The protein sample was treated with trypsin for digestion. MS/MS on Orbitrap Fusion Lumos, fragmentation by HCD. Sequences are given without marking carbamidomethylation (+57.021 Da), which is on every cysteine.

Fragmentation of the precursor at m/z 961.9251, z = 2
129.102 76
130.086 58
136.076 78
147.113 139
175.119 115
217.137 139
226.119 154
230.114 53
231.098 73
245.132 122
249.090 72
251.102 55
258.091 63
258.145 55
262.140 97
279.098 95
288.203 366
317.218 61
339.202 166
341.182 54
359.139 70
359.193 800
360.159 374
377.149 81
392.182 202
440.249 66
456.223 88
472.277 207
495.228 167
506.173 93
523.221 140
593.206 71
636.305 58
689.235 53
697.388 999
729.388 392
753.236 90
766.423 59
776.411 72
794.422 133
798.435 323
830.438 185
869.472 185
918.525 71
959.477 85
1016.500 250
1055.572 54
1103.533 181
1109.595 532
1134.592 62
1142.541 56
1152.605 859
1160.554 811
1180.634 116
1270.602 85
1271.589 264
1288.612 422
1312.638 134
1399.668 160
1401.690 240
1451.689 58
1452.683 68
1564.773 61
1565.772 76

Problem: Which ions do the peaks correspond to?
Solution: y1-H2O = 129.102, y1-NH3 = 130.086, y1 = 147.113, b3-H2O = 258.091, y2 = 262.140, int(PQL) = 339.202, y3-H2O = 341.182, b4-H2O = 359.139, y3 = 359.193, b4 = 377.149, int(TPQL) = 440.249, int(PWAT) = 456.223, y4 = 472.277, b5-H2O = 506.173, b6-H2O = 593.206, y6 = 697.388, b7-H2O = 753.236, y7 = 798.435, y8 = 869.472, y10-H2O = 1134.592, y10 = 1152.605, y11 = 1312.638, y12 = 1399.668

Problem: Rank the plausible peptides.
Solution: GSMTM[Oxidation]SCPWATPQLPDK
Estimated probability: 0.99
Likely co-fragmented peptide: MLDYLQGSGETPQTDIR, 2+, precursor 962.46. Ions: y1 = 175.119, b2 = 245.132, y2 = 288.203, b3 = 360.159, b4 = 523.221, b5 = 636.305, y6 = 729.388, y7 = 830.438, y8 = 959.477, y9 = 1016.500, y10 = 1103.533, y11 = 1160.554, y12 = 1288.612, y13 = 1401.690